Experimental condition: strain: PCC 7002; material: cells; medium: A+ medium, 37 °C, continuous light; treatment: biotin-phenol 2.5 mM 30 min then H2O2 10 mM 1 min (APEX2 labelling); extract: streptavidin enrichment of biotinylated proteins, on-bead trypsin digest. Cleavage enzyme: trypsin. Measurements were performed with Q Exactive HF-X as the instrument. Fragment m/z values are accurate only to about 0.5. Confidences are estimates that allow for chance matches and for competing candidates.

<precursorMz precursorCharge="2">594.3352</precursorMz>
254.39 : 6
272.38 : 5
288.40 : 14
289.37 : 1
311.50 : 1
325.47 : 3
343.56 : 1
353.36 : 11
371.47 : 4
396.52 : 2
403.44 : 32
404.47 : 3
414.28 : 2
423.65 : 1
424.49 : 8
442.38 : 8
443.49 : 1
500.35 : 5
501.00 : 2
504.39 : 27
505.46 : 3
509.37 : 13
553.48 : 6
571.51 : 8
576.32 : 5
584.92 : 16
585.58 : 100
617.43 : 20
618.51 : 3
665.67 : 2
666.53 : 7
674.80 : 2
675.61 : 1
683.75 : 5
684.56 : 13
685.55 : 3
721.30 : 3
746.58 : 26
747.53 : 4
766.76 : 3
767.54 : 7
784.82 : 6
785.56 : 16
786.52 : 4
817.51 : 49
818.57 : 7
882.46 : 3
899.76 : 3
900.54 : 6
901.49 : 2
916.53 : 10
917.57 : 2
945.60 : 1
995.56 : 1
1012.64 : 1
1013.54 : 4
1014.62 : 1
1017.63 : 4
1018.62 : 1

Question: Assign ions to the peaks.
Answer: 288.40 y2+ | 403.44 y3+ | 504.39 y4+ | 617.43 y5+ | 746.58 y6+ | 817.51 y7+ | 916.53 y8+ | 1017.63 y9+ | 509.37 y9++ | 272.38 b3+ | 371.47 b4+ | 442.38 b5+ | 571.51 b6+ | 684.56 b7+ | 785.56 b8+ | 900.54 b9+ | 1013.54 b10+ | 254.39 b3-H2O+ | 353.36 b4-H2O+ | 424.49 b5-H2O+ | 553.48 b6-H2O+ | 666.53 b7-H2O+ | 767.54 b8-H2O+ | 882.46 b9-H2O+ | 585.58 precursor-H2O++ | 404.47 y3+ iso1 | 443.49 b5+ iso1 | 505.46 y4+ iso1 | 618.51 y5+ iso1 | 685.55 b7+ iso1 | 747.53 y6+ iso1 | 786.52 b8+ iso1 | 818.57 y7+ iso1 | 901.49 b9+ iso1 | 917.57 y8+ iso1 | 1014.62 b10+ iso1 | 1018.62 y9+ iso1

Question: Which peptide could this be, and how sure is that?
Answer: GLTVAEITDLR
Conf.: secure

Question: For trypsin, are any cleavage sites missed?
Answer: The peptide contains none.